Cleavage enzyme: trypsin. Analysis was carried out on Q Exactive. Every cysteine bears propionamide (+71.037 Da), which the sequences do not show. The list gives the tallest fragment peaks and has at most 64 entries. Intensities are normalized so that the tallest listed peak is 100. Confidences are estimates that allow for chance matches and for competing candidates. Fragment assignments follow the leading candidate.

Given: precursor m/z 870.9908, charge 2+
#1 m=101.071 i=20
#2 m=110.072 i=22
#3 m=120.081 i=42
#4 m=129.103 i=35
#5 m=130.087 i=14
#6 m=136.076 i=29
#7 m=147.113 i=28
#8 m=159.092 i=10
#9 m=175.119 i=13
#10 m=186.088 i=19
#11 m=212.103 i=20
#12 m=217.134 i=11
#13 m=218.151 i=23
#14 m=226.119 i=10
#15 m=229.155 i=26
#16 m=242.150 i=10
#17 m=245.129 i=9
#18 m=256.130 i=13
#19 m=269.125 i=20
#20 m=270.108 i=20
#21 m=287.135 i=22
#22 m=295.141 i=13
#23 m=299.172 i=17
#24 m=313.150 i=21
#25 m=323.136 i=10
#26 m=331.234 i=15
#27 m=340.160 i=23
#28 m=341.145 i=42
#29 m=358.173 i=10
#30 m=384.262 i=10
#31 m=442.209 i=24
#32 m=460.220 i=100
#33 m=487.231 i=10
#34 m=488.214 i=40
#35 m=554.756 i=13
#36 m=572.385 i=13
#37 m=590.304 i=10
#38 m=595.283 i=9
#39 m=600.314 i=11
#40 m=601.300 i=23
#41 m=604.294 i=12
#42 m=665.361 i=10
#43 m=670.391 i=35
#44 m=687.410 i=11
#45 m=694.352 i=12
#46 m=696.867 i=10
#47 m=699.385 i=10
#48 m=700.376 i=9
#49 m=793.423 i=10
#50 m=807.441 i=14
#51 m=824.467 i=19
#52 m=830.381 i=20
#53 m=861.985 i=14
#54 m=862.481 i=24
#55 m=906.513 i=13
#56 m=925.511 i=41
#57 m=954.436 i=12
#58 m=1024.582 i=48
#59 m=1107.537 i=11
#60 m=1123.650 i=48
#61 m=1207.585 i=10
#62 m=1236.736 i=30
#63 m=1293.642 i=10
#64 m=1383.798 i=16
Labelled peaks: 147.113 [y1] | 218.151 [y2] | 331.234 [y3] | 572.385 [y5] | 687.410 [y6] | 824.467 [y7] | 925.511 [y8] | 1024.582 [y9] | 1123.650 [y10] | 1236.736 [y11] | 1383.798 [y12] | 186.088 [b2] | 287.135 [b3] | 358.173 [b4] | 129.103 [y1-H2O] | 130.087 [y1-NH3] | 807.441 [y7-NH3] | 269.125 [b3-H2O] | 270.108 [b3-NH3] | 340.160 [b4-H2O] | 341.145 [b4-NH3] | 487.231 [b5-H2O] | 488.214 [b5-NH3] | 600.314 [b6-H2O] | 601.300 [b6-NH3] | 699.385 [b7-H2O] | 700.376 [b7-NH3] | 696.867 [b13-H2O++] | 101.071 [a1] | 861.985 [parent-H2O++] | 862.481 [parent-NH3++] | 242.150 [internal LQ] | 110.072 [immonium H] | 120.081 [immonium F]
What it could be:
#1 QGTAFLVVTHDLQLAK - 99%
Mods: none
Calculated monoisotopic mass: 1739.9570 Da
Intensity explained: 59%
Precursor neutral mass: 1739.967 Da